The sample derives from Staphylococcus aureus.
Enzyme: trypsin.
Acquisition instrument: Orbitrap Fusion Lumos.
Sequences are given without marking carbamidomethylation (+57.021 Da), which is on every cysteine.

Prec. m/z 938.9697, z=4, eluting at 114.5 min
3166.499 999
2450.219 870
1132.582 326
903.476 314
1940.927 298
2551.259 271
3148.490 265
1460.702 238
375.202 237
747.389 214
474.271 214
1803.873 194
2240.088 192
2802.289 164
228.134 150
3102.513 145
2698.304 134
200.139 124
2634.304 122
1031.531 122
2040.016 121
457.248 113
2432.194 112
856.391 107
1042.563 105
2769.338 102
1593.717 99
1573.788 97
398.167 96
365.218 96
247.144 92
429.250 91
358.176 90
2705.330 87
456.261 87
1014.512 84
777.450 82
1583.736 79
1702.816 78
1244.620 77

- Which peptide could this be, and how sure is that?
  QVFVIPGNEAM[Oxidation]TPIAEVHTEISESDHQAILDFAK
Estimated confidence: very strong

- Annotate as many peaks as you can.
  3166.499	y29
2450.219	y22
1940.927	y17
2551.259	y23
3148.490	y29-H2O
1460.702	y13
375.202	b3
474.271	b4
1803.873	y16
2240.088	y20
228.134	b2
3102.513	y29-CH4SO
2698.304	y24
200.139	a2
2634.304	y24-CH4SO
2040.016	y18
457.248	b4-NH3
2432.194	y22-H2O
1042.563	y9
2769.338	y25
1573.788	y14
398.167	internal PGNE
365.218	y3
247.144	internal VF
358.176	b3-NH3
2705.330	y25-CH4SO
456.261	b4-H2O
777.450	y7
1583.736	y29++
1702.816	y15
1244.620	y11

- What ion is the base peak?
  m/z 3166.499 is y29: the last 29 residues (PGNEAMTPIAEVHTEISESDHQAILDFAK), charge 1+.

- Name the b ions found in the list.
  b2, b3 and b4.